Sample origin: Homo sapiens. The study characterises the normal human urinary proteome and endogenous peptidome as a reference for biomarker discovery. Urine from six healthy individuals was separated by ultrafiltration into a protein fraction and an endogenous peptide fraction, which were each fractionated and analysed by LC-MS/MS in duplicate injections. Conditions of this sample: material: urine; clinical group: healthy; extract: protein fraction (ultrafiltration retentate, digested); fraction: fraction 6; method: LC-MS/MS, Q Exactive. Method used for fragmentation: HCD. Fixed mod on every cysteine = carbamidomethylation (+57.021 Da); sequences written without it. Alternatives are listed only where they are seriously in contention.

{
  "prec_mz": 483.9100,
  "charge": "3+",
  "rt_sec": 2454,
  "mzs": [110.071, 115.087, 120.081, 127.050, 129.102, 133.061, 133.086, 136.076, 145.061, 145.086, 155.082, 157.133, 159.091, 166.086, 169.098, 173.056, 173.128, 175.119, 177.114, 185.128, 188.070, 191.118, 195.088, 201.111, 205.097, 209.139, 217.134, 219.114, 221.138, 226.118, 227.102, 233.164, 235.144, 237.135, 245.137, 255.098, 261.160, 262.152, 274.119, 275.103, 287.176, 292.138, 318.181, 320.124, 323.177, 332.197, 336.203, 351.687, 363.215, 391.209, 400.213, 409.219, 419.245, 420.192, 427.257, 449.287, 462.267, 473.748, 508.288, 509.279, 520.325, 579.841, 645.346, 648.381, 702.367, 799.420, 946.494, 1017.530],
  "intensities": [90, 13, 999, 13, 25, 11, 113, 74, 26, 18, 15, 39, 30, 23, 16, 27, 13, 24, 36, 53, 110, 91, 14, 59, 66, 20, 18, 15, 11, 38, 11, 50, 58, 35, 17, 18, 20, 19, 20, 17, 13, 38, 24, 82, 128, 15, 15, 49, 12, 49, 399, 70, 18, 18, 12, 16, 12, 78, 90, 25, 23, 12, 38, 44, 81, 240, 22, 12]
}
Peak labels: {"175.119": "y1", "262.152": "y2", "409.219": "y3", "508.288": "y4", "645.346": "y5", "323.177": "y5^2", "702.367": "y6", "351.687": "y6^2", "799.420": "y7", "400.213": "y7^2", "946.494": "y8", "473.748": "y8^2", "1017.530": "y9", "173.056": "b2", "320.124": "b3", "391.209": "y3-H2O", "145.061": "a2", "155.082": "internal PG", "157.133": "internal LA-CO", "185.128": "internal LA", "191.118": "internal AF-CO", "195.088": "internal GH", "205.097": "internal GF", "209.139": "internal HV-CO", "219.114": "internal AF", "233.164": "internal FL-CO", "237.135": "internal HV", "261.160": "internal FL", "292.138": "internal PGH", "318.181": "internal GFL", "332.197": "internal FLA", "110.071": "immonium H", "120.081": "immonium F"}
What it could be:
1) DGFLAFPGHVFSR	90%
Monoisotopic mass: 1448.7201 Da; Matched intensity: 76%; Cleavages seen: 11 of 12; Protein: Basement membrane-specific heparan sulfate proteoglycan core protein (HSPG2, P98160); Protein positions: 4209-4221; Observed mass: 1448.708 Da; Stretches of unproven order: D1-G2